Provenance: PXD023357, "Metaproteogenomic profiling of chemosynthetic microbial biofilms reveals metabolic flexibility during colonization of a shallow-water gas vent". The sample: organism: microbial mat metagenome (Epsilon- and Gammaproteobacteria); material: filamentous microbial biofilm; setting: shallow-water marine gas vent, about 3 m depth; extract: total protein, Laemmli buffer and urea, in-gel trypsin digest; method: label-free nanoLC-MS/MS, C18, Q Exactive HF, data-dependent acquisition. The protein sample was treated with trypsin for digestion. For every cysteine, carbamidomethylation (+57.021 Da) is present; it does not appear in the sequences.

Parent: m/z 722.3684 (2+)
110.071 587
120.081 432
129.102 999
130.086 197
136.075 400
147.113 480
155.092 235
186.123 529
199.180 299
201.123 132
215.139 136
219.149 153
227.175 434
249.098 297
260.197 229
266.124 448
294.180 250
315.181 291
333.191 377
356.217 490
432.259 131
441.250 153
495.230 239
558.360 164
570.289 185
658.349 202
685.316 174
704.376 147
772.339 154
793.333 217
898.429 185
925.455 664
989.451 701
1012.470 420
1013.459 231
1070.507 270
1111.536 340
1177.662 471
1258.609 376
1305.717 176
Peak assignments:
- immonium F, 120.08
- y1-H2O, 129.10
- y1-NH3, 130.09
- y1, 147.11
- b2, 186.12
- y2, 294.18
- b3-H2O, 315.18
- b3, 333.19
- b4, 432.26
- y3, 441.25
- y4, 570.29
- y5, 685.32
- y7, 898.43
- y8, 1012.47
- y9, 1111.54
- y10, 1258.61
Leading candidate: GKFVNNVDEFFK
Posterior probability: 0.99
Mass error: +2.0 ppm
Explained intensity: 42%
Cleavages seen: 9 of 11
Neutral mass: 1442.722 Da